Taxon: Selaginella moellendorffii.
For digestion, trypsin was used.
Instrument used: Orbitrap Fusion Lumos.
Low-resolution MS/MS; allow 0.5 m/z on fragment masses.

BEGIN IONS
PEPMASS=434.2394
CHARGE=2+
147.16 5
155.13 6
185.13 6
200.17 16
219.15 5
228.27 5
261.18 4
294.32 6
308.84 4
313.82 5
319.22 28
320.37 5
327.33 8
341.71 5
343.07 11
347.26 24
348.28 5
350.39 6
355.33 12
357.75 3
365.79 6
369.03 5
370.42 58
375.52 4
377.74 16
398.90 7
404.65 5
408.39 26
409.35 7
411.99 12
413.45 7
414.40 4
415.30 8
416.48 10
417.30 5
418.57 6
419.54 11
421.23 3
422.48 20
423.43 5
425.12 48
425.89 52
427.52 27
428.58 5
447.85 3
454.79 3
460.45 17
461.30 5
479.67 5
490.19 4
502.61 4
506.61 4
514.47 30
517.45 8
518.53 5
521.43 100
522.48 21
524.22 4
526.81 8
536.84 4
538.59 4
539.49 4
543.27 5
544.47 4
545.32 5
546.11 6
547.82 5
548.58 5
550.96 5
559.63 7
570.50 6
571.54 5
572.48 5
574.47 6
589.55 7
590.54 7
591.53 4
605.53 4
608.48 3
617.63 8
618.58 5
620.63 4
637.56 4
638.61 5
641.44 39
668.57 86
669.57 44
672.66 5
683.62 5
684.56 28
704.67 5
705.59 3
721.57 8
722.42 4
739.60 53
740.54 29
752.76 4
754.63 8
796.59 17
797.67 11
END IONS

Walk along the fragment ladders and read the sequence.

For precursor m/z 434.2394 and charge 2+: neutral mass 866.464 Da.

y-ion ladder, read starting at the C-terminus, from H2O plus a proton (19.018):
y1 147.16: +128.14 = K/Q
y2 294.32: +147.16 = F
y3 408.39: +114.07 = N
y4 521.43: +113.04 = L/I
y5 668.57: +147.14 = F
y6 739.60: +71.03 = A
y7 796.59: +56.99 = G
MH+ - last y ion: 70.88 = A

Beginning at a proton (1.007), read the b ions from the N-terminus:
b? 200.17: +199.16 = perhaps A + K/Q (order unknown)
b? 347.26: +147.09 = F
b? 460.45: +113.19 = L/I
b? 574.47: +114.02 = N
b? 721.57: +147.10 = F
Taking water and the last b ion from MH+ leaves 127.89 = K/Q

Calculated mass 866.465 Da; matched peptide AGAFINFK. The mass differences alone cannot distinguish L from I or K from Q.

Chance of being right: 99%
What each peak is: y1 = 147.16; b3 = 200.17; y2 = 294.32; b4 = 347.26; y6 2+ = 370.42; y3 = 408.39; y3 isotope = 409.35; precursor-H2O 2+ = 425.12; b5 = 460.45; b5 isotope = 461.30; y4 = 521.43; y4 isotope = 522.48; b6 = 574.47; y5 = 668.57; y5 isotope = 669.57; b7 = 721.57; b7 isotope = 722.42; y6 = 739.60; y6 isotope = 740.54; y7 = 796.59; y7 isotope = 797.67